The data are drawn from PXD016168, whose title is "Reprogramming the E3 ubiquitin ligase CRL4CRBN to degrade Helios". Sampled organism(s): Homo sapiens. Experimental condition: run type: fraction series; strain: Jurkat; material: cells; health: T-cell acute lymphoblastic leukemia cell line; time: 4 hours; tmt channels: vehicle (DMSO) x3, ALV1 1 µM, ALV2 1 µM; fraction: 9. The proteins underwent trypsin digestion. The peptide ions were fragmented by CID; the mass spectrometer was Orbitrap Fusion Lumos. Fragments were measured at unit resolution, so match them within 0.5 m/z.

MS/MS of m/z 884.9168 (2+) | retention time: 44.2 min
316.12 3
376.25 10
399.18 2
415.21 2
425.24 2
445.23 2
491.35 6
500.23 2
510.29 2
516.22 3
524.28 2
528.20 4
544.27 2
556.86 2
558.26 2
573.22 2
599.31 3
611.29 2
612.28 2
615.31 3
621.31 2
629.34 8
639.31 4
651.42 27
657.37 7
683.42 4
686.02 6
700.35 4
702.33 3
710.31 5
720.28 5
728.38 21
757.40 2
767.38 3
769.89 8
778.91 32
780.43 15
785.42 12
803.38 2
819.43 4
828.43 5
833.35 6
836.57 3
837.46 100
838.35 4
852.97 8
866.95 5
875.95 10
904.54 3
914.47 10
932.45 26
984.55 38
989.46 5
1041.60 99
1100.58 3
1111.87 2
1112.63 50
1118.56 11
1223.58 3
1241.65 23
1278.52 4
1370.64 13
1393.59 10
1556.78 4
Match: LVGEEEAGFGEC[Carbamidomethyl]DK[TMT6plex]
Estimated confidence: almost certain, 99%
Chemical formula: C72[13C]4H118N17[15N]O28S; Theoretical neutral mass: 1767.8188 Da; Precursor mass error: +0.1 ppm; Explained intensity: 88%; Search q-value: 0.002; Species: Homo sapiens; Stretches of unproven order: G3-E4
Fragment assignments:
376.25: y1
491.35: y2
651.42: y3
780.43: y4
837.46: y5
984.55: y6
1041.60: y7
1112.63: y8
556.86: y8++
1241.65: y9
621.31: y9++
1370.64: y10
686.02: y10++
1556.78: y12
778.91: y12++
828.43: y13++
399.18: b4
528.20: b5
657.37: b6
728.38: b7
785.42: b8
932.45: b9
989.46: b10
1118.56: b11
1278.52: b12
1393.59: b13
1223.58: y9-H2O
510.29: b5-H2O
639.31: b6-H2O
710.31: b7-H2O
767.38: b8-H2O
914.47: b9-H2O
1100.58: b11-H2O
500.23: a5
629.34: a6
700.35: a7
757.40: a8
904.54: a9
875.95: p-H2O++
838.35: y5 isotope